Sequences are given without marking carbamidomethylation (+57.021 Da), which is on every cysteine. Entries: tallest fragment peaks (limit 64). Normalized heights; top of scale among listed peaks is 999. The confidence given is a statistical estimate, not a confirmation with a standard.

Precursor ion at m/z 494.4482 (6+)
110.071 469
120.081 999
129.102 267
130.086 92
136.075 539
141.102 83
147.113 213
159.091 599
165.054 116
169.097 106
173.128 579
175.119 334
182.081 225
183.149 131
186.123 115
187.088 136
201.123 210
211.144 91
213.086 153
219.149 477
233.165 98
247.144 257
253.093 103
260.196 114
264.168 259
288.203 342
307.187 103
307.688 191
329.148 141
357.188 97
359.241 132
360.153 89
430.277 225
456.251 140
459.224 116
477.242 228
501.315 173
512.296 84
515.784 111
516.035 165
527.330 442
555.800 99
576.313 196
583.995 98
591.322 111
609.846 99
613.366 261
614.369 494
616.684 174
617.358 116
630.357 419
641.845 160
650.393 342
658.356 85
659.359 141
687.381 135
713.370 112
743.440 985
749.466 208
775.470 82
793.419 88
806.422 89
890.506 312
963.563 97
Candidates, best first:
- HDLPLHPAVVKPHLGHVPDYLVPAALR [0.90]
Modifications: none; Monoisotopic mass: 2960.6501 Da; Precursor mass error: -1.5 ppm; Bonds covered: 10 of 26; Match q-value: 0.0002; Protein match: Probable ATP-dependent RNA helicase DDX56 (Ddx56, Q9D0R4); Location: 476-502; Precursor neutral mass: 2960.646 Da; Order not fixed by the main ion series: H1-D2, L3-L5, P7-V17, P18-D19, Y20-V22
Peaks accounted for:
110.07	immonium H
136.08	immonium Y
175.12	y1
253.09	b2
264.17	y5^2
288.20	y2
357.19	b6^2
359.24	y3
430.28	y4
527.33	y5
576.31	b5
616.68	b17^3
687.38	b19^3
713.37	b6
Looks chimeric with: VFLENVIR/2 at m/z 495.29, with b2 247.14, y4 501.32, y5 630.36, y6 743.44, y7 890.51

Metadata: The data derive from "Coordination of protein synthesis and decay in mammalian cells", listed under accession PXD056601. The sample under study is from Mus musculus. Digestion was done with trypsin. Setup: Orbitrap Exploris 480, HCD.